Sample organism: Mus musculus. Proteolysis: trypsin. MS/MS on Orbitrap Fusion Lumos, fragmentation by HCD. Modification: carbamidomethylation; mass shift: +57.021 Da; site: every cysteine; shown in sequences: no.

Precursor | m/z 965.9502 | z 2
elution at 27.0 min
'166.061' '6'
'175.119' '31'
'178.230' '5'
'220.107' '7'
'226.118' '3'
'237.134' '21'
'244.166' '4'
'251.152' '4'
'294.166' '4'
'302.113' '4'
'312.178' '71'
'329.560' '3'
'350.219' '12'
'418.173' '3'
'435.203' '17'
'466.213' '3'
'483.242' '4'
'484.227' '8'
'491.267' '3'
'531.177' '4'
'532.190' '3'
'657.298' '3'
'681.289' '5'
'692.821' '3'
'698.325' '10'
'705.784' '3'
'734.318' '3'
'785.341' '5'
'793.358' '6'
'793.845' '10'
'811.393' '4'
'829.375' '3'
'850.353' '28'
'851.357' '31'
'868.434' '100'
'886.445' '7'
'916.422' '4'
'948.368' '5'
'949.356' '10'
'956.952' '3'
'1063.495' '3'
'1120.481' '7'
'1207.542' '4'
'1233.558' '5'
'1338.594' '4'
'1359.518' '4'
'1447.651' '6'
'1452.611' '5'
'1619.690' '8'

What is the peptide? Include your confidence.
1) VHLENMGSHDIVDGN[Deamidated]HR (0.99)

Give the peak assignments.
175.119 y1; 237.134 b2; 251.152 HL internal; 294.166 y2-H2O; 312.178 y2; 350.219 b3; 466.213 y4-H2O; 484.227 y4; 681.289 y6-NH3; 698.325 y6; 811.393 y7; 851.357 b8-NH3; 916.422 y16++; 956.952 precursor-H2O++; 1063.495 y9; 1120.481 b10; 1207.542 y11; 1233.558 b11; 1338.594 y12; 1447.651 b13; 1452.611 y13; 1619.690 b15

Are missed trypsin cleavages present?
Zero.